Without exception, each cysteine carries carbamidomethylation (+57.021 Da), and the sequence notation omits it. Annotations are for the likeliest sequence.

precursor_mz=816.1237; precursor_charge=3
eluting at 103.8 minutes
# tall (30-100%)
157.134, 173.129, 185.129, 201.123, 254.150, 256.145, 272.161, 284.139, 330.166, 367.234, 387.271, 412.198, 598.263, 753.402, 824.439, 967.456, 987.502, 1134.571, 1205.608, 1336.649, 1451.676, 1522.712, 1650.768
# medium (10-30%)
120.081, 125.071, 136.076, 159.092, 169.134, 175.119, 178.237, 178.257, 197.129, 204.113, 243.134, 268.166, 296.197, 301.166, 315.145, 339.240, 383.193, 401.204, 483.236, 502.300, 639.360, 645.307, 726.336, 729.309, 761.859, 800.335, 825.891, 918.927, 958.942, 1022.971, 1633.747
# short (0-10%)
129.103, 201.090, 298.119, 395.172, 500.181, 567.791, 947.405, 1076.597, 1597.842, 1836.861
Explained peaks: {"b2 +VP": 197.129, "b3 +V": 296.197, "b4 +A": 367.234, "y1-H2O": 129.103, "a2": 169.134, "a4": 339.240}
Ranked matches:
1) VPVAVGVEVPKDVEDVLVQAAANK (tentative)
Apparently also in the isolation window: AISLEPWQADMAFYANHDLVR/3 at m/z 816.40, with y1 175.119, b2 185.129, b3 272.161, y3 387.271, y4 502.300, y5 639.360, y6 753.402, y7 824.439, y8 987.502, y9 1134.571, y10 1205.608, y11 1336.649, y12 1451.676, y13 1522.712, y14 1650.768, y15 1836.861

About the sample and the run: Species of origin: Moorella thermoacetica ATCC 39073. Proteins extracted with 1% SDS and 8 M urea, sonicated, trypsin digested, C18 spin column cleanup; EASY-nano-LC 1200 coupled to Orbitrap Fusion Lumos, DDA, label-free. Conditions of this sample: strain: ATCC 39073. The sample was digested using trypsin. Spectra were recorded on Orbitrap Fusion Lumos using HCD fragmentation.